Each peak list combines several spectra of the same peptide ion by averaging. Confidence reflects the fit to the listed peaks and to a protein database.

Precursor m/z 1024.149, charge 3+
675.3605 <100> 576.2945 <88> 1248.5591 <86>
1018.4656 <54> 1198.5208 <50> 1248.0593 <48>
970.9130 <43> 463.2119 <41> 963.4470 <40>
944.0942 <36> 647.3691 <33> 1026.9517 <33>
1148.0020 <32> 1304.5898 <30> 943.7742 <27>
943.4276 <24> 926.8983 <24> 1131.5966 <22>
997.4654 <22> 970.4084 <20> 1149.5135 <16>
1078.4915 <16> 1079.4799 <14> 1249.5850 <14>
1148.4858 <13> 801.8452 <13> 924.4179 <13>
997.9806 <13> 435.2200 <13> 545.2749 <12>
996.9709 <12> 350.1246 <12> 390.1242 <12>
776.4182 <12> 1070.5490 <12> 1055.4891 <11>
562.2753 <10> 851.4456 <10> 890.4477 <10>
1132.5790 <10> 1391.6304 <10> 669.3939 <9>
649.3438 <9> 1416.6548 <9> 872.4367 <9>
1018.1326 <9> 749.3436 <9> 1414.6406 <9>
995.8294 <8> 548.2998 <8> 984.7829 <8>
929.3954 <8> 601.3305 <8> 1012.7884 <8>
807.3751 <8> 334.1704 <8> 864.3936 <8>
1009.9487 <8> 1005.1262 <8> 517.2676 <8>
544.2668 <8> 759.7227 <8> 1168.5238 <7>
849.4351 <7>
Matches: {"LEGYLVTNQISSYC[+57.0215]NHIN[+0.9840]GVAGQNFDR": 0.99}
PTMs: carbamidomethylation on C14 and deamidation on N18
Elemental formula: C132H200N38O45S
Matched intensity: 80%
Order not shown by the fragments: L1-E2, S12-Y13, C14-I17, G19-V20, A21-R27
Peak assignments: {"internal GYL": 334.1704, "internal EGY": 350.1246, "a4": 435.2200, "b4": 463.2119, "a5": 548.2998, "b5": 576.2945, "a6": 647.3691, "b6": 675.3605, "b7": 776.4182, "y14²⁺": 801.8452, "y7": 807.3751, "b8-H2O": 872.4367, "b8": 890.4477, "y24³⁺": 924.4179, "y16²⁺": 926.8983, "y25³⁺": 943.4276, "y25³⁺+i": 943.7742, "y25³⁺+2i": 944.0942, "y9": 963.4470, "y17²⁺": 970.4084, "y17²⁺+i": 970.9130, "b17²⁺": 996.9709, "b17²⁺+i": 997.4654, "b17²⁺+2i": 997.9806, "prec-H2O³⁺": 1018.1326, "prec-NH3³⁺": 1018.4656, "y18²⁺": 1026.9517, "y10": 1078.4915, "y10+i": 1079.4799, "b10": 1131.5966, "y20²⁺": 1148.0020, "y20²⁺+i": 1148.4858, "y21²⁺": 1198.5208, "y22²⁺": 1248.0593, "y22²⁺+i": 1248.5591, "y23²⁺": 1304.5898, "y25²⁺": 1414.6406}

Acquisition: Organism of origin: Zea mays. The technique used to fragment the peptides was CID.